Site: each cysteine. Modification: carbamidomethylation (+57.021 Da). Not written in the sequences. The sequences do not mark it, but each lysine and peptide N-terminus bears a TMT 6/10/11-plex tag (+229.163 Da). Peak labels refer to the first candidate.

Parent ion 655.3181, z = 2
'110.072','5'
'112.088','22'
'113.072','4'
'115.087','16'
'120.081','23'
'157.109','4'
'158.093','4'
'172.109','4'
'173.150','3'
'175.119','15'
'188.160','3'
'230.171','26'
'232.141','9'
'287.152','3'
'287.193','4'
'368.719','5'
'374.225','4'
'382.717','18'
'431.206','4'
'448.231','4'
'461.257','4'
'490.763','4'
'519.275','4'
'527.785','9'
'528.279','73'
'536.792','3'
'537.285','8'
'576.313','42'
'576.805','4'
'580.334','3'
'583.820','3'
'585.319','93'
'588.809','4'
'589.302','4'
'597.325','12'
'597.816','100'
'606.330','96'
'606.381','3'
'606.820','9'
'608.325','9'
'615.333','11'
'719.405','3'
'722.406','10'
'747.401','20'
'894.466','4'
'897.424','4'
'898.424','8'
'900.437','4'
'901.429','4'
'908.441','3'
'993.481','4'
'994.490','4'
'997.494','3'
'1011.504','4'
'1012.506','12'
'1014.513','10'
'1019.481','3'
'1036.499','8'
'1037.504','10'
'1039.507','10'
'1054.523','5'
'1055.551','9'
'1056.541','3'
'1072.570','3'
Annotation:
- y1, 175.12
- y2, 232.14
- b1, 287.19
- b2, 374.23
- b3, 461.26
- b4, 608.33
- b5^2, 382.72
- y1-H2O, 157.11
- y1-NH3, 158.09
- y4-H3PO4, 448.23
- b5-NH3, 747.40
- b6-NH3, 894.47
- b7-H3PO4^2, 490.76
- b8-H3PO4^2, 519.28
- a4, 580.33
- precursor-H3PO4^2, 606.33
- immonium R-NH3, 112.09
- immonium F, 120.08
- cleaved tag, 230.17
Possible identities:
* GSSFRFS(+79.97)GR	99%
Share of listed intensity explained: 33%
Bond coverage: 7 of 8
From protein: FERM, ARHGEF and pleckstrin domain-containing protein 1 (Farp1, F8VPU2)
Protein positions: 334-342
Taxon: Mus musculus
Neutral mass: 1308.622 Da

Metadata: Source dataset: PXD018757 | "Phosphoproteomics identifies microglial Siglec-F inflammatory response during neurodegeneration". The sample derives from Mus musculus. The sample: method: TMT labelled, phosphopeptide enrichment, LC-MS/MS. For digestion, trypsin was used. How were the ions fragmented? By HCD.